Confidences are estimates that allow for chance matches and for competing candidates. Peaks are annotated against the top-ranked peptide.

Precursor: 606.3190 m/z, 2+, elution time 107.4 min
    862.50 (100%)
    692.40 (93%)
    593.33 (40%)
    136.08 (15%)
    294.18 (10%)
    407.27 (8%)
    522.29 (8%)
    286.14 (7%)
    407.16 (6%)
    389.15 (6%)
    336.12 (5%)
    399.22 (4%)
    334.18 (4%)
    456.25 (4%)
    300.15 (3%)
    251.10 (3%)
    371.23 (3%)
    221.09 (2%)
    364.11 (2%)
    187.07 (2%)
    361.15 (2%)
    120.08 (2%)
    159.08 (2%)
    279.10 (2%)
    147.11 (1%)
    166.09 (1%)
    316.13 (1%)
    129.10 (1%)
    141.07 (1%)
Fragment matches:
  862.50 y8
  692.40 y6
  593.33 y5
  136.08 immonium Y
  294.18 y2
  407.27 y3
  522.29 y4
  286.14 internal VAD
  407.16 b4
  389.15 b4-H2O
  336.12 internal DYG
  399.22 internal IVAD
  334.18 internal YGI
  300.15 internal ADL
  251.10 internal DY-CO
  221.09 internal YG
  187.07 b2
  120.08 immonium F
  159.08 a2
  279.10 internal DY
  147.11 y1
  129.10 y1-H2O
Proposed peptide: ADYGIVADLFK - very high, 99%
Formula: C57H86N12O17; Error: +0.0 ppm; Matched intensity: 96%; Protein's organism: Homo sapiens; Measured neutral mass: 1210.623 Da; Residues the ladder does not order: A1-D2

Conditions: Organism of origin: Homo sapiens. Conditions of this sample: clinical group: ovarian cancer metastasis; extract: ECM enrichment, urea solubilization, trypsin digest. The proteins had been digested by trypsin. Spectra were acquired on Q Exactive.